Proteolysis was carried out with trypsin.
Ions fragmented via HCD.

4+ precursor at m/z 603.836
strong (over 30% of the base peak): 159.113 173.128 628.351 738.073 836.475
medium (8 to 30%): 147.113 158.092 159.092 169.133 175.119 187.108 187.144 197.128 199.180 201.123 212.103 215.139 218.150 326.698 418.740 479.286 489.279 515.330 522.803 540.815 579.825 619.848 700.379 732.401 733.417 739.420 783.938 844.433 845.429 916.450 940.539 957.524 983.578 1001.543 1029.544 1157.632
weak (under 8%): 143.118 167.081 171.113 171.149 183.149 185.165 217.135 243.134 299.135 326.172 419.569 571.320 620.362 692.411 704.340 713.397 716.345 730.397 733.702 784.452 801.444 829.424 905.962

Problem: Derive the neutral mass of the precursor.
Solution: Computed: 2411.315 Da. Method: (m/z − 1.00728) × 4.

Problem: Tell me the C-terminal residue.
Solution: It is arginine (R).

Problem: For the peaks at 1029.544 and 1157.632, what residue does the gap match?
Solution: The difference is 128.088, which corresponds to lysine (K), residue mass 128.095.

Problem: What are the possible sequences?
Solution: SLLMERDALKPNSPLTARLMR (99%)

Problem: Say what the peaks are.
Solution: y1-NH3 at 158.092; a2 at 173.128; y1 at 175.119; int(LT-CO) at 187.144; int(LT-H2O) at 197.128; b2 at 201.123; int(PN) at 212.103; int(LT) at 215.139; int(PNS) at 299.135; y8^2 at 479.286; y9^2 at 522.803; y10^2 at 579.825; y11^2 at 628.351; y18^3 at 700.379; b6 at 730.397; y19^3 at 738.073; y14^2 at 784.452; b8 at 916.450; y8-NH3 at 940.539; a9 at 1001.543; b9 at 1029.544; b10 at 1157.632

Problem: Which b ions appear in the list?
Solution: b2, b6, b8, b9 and b10.

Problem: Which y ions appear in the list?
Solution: y1, y8, y9, y10, y11, y14, y18 and y19.

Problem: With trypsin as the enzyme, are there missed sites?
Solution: 2, C-terminal to R6 and R18.